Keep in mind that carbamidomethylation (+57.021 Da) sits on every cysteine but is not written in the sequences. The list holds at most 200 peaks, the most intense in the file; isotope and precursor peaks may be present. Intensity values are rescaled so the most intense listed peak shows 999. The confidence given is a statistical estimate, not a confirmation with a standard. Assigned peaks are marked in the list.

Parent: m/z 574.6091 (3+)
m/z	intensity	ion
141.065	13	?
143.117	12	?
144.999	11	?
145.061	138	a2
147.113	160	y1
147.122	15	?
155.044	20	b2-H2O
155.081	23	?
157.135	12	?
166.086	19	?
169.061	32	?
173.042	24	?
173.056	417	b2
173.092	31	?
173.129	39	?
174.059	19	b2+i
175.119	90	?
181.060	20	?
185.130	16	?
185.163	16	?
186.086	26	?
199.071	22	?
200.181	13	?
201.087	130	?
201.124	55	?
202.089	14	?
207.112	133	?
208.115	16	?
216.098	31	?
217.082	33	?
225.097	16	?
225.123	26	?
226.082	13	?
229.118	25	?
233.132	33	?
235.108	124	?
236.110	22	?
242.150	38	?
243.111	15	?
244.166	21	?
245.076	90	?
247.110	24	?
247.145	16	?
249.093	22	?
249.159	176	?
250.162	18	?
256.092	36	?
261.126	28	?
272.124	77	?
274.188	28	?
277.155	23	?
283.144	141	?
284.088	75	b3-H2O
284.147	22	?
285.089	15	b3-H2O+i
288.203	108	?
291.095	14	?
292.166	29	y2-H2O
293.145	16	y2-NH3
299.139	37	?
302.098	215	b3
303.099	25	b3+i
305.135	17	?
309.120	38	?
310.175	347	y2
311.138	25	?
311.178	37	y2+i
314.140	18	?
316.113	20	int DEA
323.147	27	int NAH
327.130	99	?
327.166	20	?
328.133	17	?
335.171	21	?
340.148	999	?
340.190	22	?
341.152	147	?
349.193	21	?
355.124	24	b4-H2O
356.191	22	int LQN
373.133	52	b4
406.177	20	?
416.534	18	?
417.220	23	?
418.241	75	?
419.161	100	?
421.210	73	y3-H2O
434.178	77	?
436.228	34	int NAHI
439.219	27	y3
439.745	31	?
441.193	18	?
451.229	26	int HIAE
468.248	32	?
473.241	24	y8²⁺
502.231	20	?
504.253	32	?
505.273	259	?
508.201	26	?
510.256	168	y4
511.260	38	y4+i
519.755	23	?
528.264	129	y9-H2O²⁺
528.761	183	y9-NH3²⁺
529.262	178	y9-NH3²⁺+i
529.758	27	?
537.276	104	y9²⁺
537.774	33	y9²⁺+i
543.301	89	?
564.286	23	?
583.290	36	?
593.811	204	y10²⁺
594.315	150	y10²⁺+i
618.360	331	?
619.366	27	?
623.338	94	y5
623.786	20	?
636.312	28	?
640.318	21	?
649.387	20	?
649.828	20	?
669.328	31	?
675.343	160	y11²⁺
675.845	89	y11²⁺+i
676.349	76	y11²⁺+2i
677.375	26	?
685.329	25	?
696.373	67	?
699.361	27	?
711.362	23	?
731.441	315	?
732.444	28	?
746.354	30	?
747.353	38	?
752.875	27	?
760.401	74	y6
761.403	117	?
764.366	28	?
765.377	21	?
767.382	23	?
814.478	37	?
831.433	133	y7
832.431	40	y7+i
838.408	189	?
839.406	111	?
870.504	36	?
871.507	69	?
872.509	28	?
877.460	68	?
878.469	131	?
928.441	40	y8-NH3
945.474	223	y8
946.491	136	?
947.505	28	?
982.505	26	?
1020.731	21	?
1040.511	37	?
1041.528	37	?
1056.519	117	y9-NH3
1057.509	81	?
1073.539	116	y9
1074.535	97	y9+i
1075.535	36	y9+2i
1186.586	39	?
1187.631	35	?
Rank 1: GDEAYLQNAHIAEYK
Conf.: 99%
Lower-ranked matches: -
Mods: none; Molecular formula: C76H112N20O26; Share of listed intensity explained: 39%; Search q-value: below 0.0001; Taxon: Bdellovibrio bacteriovorus; Neutral mass: 1720.805 Da
Probable second peptide in the scan: GDVM[Oxidation]ILSGSVR/2 at m/z 575.30, with 175.119: y1, 272.124: b3, 274.188: y2, 418.241: y4, 419.161: b4, 505.273: y5, 618.360: y6, 731.441: y7, 878.469: y8

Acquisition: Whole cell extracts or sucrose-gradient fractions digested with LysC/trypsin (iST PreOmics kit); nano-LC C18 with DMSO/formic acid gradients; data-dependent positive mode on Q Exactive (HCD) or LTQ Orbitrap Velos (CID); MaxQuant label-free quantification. Experimental condition: organism: Bdellovibrio bacteriovorus; material: cells; extract: whole cell extract; method: Q Exactive, HCD, 120 min gradient. Digestion protease: trypsin. Fragmentation | HCD.